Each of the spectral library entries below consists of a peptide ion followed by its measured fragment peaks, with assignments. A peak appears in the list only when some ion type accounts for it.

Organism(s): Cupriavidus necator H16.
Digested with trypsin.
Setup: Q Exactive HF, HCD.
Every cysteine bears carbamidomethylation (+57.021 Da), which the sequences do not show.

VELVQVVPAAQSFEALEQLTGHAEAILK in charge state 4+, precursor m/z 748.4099
207.113 12 internal-SF-CO
228.134 40 internal-VQ
229.118 59 b2
235.107 11 internal-SF
240.134 31 internal-PAA
260.197 29 y2
268.165 24 internal-VPA
296.197 16 internal-VVP
327.203 29 internal-VQV
341.218 22 internal-LVQ
342.202 58 b3
368.193 35 internal-PAAQ
413.275 11 a4
440.287 14 internal-LVQV
441.269 32 b4
444.318 14 y4
455.225 12 internal-PAAQS
470.264 21 y9^2
569.330 66 b5
640.403 12 a6
644.396 14 y6
655.357 12 y12^2
668.398 100 b6
711.901 19 y13^2
742.058 41 y21^3
742.393 63 y21^3 iso1
767.468 34 b7
781.460 12 y7
811.941 31 y15^2
838.479 38 y8
885.477 33 y16^2
928.991 46 y17^2
939.526 54 y9
984.510 16 y18-NH3^2
993.016 14 y18^2
1028.542 22 y19^2
1052.611 28 y10
1103.582 17 y21-H2O^2
1104.080 25 y21-NH3^2
1112.583 92 y21^2
1163.641 13 y11-NH3
1180.672 24 y11
1309.713 35 y12
1422.794 15 y13
1493.833 14 y14
Assignment confidence: 0.99